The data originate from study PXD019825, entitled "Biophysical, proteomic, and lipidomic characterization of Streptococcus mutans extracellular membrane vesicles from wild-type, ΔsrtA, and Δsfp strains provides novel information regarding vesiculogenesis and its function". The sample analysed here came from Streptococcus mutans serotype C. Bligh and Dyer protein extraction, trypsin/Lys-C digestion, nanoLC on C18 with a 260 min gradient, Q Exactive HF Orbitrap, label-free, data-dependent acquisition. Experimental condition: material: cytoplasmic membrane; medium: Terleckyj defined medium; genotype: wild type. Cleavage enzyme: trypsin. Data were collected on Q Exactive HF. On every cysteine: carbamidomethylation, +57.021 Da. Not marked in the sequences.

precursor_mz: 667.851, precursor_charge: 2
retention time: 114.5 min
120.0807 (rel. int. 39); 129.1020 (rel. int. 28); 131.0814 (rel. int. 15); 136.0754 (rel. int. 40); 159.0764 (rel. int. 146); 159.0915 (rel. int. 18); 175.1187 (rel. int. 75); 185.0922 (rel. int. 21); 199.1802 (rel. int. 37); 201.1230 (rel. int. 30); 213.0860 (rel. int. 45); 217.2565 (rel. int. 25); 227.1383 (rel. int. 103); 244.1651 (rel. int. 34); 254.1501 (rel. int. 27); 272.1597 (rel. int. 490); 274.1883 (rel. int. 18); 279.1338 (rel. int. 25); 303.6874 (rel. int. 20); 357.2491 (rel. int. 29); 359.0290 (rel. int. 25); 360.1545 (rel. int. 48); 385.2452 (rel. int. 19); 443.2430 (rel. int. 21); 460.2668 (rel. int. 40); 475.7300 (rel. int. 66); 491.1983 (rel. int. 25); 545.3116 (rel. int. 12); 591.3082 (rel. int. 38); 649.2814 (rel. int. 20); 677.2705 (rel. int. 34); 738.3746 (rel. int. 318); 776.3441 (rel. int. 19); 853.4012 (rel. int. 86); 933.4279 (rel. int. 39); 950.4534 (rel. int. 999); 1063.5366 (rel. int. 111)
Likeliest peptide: TGLLPDFMWVR
Reliability: confident, 99%
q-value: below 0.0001 | Protein: Glucanase (IGS65_001480, A0AAX1K3B2) | Position in protein: 235-245 | Protein's organism: Streptococcus mutans | Measured neutral mass: 1333.687 Da | Residues the ladder does not order: T1-G2
Ion assignments:
175.1187 → y1
274.1883 → y2
460.2668 → y3
591.3082 → y4
738.3746 → y5
853.4012 → y6
950.4534 → y7
475.7300 → y7^2
1063.5366 → y8
159.0764 → b2
272.1597 → b3
385.2452 → b4
443.2430 → y3-17
933.4279 → y7-17
254.1501 → b3-18
131.0814 → a2
244.1651 → a3
357.2491 → a4
185.0922 → int PD-28
213.0860 → int PD
360.1545 → int PDF
491.1983 → int PDFM
677.2705 → int PDFMW
776.3441 → int PDFMWV
120.0807 → immonium F
159.0915 → immonium W